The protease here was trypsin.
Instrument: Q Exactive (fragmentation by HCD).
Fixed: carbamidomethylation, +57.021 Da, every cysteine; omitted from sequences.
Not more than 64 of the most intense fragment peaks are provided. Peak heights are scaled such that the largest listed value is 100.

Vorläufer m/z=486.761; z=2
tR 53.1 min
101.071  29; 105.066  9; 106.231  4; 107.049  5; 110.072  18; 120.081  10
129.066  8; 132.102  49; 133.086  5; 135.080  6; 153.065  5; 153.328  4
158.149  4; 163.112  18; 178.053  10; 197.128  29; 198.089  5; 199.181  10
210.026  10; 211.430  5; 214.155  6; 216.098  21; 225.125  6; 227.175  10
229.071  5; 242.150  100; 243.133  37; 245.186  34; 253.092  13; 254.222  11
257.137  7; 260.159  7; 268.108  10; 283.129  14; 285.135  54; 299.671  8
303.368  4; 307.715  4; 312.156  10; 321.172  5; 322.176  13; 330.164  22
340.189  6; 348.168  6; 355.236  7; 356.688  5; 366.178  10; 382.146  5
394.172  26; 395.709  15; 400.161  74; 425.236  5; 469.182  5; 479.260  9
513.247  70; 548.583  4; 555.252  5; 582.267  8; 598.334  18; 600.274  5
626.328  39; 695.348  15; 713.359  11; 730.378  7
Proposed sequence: FHDLLSQL (99%)
Mods: none
Intensity explained: 64%
Cleavages seen: 6 of 7
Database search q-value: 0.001
Protein: Signal transducer and activator of transcription 1-alpha/beta (STAT1, P42224)
Protein positions: 57-64
Precursor neutral mass: 971.507 Da
Termini: one end was not made by the enzyme
Stretches of unproven order: F1-H2
Matched peaks: 101.071 Imm-Q, 110.072 Imm-H, 120.081 Imm-F, 132.102 y1, 199.181 LL-CO internal, 216.098 SQ internal, 227.175 LL internal, 242.150 y2-H2O, 243.133 y2-NH3, 253.092 HD internal, 257.137 a2, 260.159 y2, 285.135 b2, 330.164 y3-NH3, 366.178 HDL internal, 382.146 b3-H2O, 400.161 b3, 479.260 HDLL internal, 513.247 b4, 598.334 a5, 626.328 b5, 695.348 b6-H2O, 713.359 b6